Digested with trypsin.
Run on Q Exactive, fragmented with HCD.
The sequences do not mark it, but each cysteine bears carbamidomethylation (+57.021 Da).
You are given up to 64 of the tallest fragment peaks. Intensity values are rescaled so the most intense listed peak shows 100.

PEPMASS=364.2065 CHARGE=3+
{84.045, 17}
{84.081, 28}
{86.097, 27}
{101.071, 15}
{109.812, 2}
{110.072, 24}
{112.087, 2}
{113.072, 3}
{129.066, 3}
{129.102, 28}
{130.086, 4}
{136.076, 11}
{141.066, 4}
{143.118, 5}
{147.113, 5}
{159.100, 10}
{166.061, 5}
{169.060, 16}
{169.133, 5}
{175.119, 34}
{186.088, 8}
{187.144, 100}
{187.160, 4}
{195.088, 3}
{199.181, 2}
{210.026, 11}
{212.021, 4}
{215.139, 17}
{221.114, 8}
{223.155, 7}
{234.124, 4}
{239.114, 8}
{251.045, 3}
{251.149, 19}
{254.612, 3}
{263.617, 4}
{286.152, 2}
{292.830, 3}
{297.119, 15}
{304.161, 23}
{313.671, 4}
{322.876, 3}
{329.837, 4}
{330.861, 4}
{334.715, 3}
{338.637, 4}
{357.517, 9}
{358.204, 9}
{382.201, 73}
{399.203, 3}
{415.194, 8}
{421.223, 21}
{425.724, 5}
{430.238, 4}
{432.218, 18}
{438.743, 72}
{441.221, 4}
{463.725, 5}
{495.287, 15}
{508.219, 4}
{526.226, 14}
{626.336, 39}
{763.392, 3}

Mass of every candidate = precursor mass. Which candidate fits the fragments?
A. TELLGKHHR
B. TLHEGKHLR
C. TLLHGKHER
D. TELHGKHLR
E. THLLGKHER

C fits best.

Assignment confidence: strong
Peak labels: 187.144 a(2); 382.201 y(6)^2; 438.743 y(7)^2; 626.336 y(5); 175.119 y(1); 84.081 Imm-K-17; 86.097 Imm-L/I; 110.072 Imm-H; 304.161 y(2); 251.149 int(LH); 84.045 Imm-E-18; 215.139 b(2); 495.287 y(8)^2; 358.204 p-18^3; 221.114 y(3)^2; 223.155 int(LH-28); 441.221 y(3); 313.671 y(5)^2; 195.088 int(HG); 763.392 y(6); 292.830 y(7)^3; 112.087 Imm-R-17; 286.152 y(2)-18